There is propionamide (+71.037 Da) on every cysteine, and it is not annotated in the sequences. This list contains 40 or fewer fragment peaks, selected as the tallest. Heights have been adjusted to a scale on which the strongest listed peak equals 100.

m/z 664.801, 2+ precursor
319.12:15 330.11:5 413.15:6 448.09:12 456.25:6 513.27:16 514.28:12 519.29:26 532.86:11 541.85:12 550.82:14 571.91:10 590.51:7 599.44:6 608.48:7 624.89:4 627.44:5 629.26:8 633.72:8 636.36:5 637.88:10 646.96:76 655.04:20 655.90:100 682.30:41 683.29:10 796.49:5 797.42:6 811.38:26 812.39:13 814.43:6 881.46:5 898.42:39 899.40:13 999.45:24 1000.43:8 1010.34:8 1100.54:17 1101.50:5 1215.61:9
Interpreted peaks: 319.12 is y3 +GSR; 448.09 is y4 +E; 519.29 is y5 +A; 682.30 is y6 +Y; 811.38 is y7 +E; 898.42 is y8 +S; 999.45 is y9 +T; 1100.54 is y10 +T; 550.82 is y10^2+; 1215.61 is y11 +N(+0.98); 608.48 is y11^2+; 330.11 is b3 +IN(+0.98)T; 1010.34 is b9; 541.85 is y10-H2O^2+; 599.44 is y11-H2O^2+; 413.15 is b4-H2O; 629.26 is b6-H2O; 655.90 is p-H2O^2+; 683.29 is y6 isotope; 812.39 is y7 isotope; 899.40 is y8 isotope; 1000.43 is y9 isotope; 1101.50 is y10 isotope
Top candidate: IN(+0.98)TTSEYAEGSR
ID confidence: 0.98
Chemical formula: C54H85N15O24
Matched intensity: 66%
Backbone bonds with an ion: 9 of 11
Measured neutral mass: 1327.587 Da
Order not shown by the fragments: G10-R12

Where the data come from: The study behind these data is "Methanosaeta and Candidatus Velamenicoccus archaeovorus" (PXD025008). Metaproteomics of a methanogenic limonene-degrading enrichment culture containing Methanosaeta and the Omnitrophica (OP3) epibiont Candidatus Velamenicoccus archaeovorus, to study its predatory metabolism. Two replicate cultures were split by differential centrifugation into three cell fractions (10kS cells, 100S aggregates, 100S cells), each separated by SDS-PAGE into 10 gel slices. The sample: run type: fraction series; organism: Methanosaeta and Candidatus Velamenicoccus archaeovorus (enrichment culture); material: cells; medium: methanogenic medium with limonene as carbon source; extract: 10 000 S pellet (10kS cells); fraction: gel slice 10. Peptides were generated by digestion with trypsin. Measured on LTQ Orbitrap Velos (CID). Fragments were measured at unit resolution, so match them within 0.5 m/z.